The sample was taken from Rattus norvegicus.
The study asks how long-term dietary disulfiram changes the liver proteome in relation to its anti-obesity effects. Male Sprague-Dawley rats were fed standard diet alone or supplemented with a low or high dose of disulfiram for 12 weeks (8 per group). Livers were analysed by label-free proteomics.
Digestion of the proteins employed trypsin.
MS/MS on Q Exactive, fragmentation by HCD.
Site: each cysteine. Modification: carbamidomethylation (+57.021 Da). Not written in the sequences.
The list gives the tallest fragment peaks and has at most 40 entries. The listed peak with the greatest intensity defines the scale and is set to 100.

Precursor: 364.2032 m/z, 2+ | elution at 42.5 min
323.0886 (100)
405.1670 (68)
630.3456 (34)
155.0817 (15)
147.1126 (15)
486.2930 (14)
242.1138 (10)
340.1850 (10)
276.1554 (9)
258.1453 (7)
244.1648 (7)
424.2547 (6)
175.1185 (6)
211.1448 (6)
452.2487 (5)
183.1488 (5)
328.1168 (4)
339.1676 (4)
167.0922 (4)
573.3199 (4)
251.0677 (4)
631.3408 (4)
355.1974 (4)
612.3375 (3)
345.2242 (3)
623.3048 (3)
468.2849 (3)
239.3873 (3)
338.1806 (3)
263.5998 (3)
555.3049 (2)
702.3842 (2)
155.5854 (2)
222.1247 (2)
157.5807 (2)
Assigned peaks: 147.1126 is y1 +K, 276.1554 is y2 +E, 486.2930 is y4 +PL, 573.3199 is y5 +S, 630.3456 is y6 +G, 155.0817 is b2 +PG, 242.1138 is b3 +S, 339.1676 is b4 +P, 452.2487 is b5 +L, 258.1453 is y2-18, 468.2849 is y4-18, 612.3375 is y6-18, 424.2547 is a5, 355.1974 is precursor-18(2+), 340.1850 is int PLE
Likeliest peptide: PGSPLEK
Match probability: 0.99
Also possible: none close
Molecular formula: C32H54N8O11 | Theoretical neutral mass: 726.3912 Da | Mass error: +0.9 ppm | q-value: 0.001 | Neutral mass: 726.392 Da